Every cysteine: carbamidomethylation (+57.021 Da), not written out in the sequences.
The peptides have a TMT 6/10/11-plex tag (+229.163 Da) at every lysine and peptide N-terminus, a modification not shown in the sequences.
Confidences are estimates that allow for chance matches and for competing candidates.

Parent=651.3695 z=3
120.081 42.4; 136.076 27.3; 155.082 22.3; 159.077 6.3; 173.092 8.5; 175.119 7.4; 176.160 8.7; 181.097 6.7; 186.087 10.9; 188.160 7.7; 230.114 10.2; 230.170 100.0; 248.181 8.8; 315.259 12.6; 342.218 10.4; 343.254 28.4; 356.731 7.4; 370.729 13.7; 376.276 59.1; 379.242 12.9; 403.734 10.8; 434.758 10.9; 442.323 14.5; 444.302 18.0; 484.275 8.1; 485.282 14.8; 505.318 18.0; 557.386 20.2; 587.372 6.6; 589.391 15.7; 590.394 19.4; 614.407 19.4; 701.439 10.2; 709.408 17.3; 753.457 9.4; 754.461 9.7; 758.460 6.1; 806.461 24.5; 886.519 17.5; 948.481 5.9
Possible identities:
- LTLGSGQM[Oxidation]IPGFEK, 0.99
Share of listed intensity explained: 64% | Bonds covered: 11 of 13 | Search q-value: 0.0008 | Measured neutral mass: 1951.087 Da | Order taken from the database: M8-I9, G11-F12
Labelled peaks: 120.08 imm. F | 155.08 internal PG | 186.09 internal GQ | 230.17 whole tag | 315.26 a1 | 343.25 b1 | 376.28 y1 | 403.73 y5++ | 444.30 b2 | 505.32 y2 | 557.39 b3 | 614.41 b4 | 701.44 b5 | 709.41 y4 | 758.46 b6 | 806.46 y5 | 886.52 b7

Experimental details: Cleavage enzyme: trypsin. Acquired on Q Exactive HF with HCD.